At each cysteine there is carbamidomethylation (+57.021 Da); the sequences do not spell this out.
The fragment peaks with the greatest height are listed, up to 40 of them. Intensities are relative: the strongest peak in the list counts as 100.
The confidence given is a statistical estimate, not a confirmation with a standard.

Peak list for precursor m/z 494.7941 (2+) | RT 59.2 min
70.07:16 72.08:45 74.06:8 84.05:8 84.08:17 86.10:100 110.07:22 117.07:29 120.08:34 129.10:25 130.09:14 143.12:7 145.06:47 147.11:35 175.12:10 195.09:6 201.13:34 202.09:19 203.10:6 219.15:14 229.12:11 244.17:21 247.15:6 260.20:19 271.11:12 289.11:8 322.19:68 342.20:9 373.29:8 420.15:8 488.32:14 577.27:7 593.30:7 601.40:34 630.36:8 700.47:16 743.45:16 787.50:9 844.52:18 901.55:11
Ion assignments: 147.11 y(1) +K | 260.20 y(2) +I | 373.29 y(3) +I | 488.32 y(4) +D | 601.40 y(5) +L | 700.47 y(6) +V | 787.50 y(7) +S | 844.52 y(8) +G | 901.55 y(9) +G | 145.06 b(2) +SG | 202.09 b(3) +G | 289.11 b(4) +S | 129.10 y(1)-18 | 130.09 y(1)-17 | 271.11 b(4)-18 | 117.07 a(2) | 201.13 int LD-28 | 229.12 int LD | 72.08 imm(V) | 84.08 imm(K-17) | 86.10 imm(L/I)
Assignment: SGGSVLDIIK [secure]
Mass error: +13.7 ppm | Bonds covered: 9 of 9 | Source protein: Serine/threonine-protein kinase OSR1 (OXSR1, O95747) | Residues: 96-105 | Species: Homo sapiens | Neutral mass: 987.574 Da | Termini: one end was not made by the enzyme

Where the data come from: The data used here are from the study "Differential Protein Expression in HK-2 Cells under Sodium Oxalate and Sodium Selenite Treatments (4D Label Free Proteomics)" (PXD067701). Sample: Homo sapiens. Experimental condition: strain: HK-2; material: cells. The proteins underwent trypsin digestion. Spectra were recorded on Q Exactive using HCD fragmentation.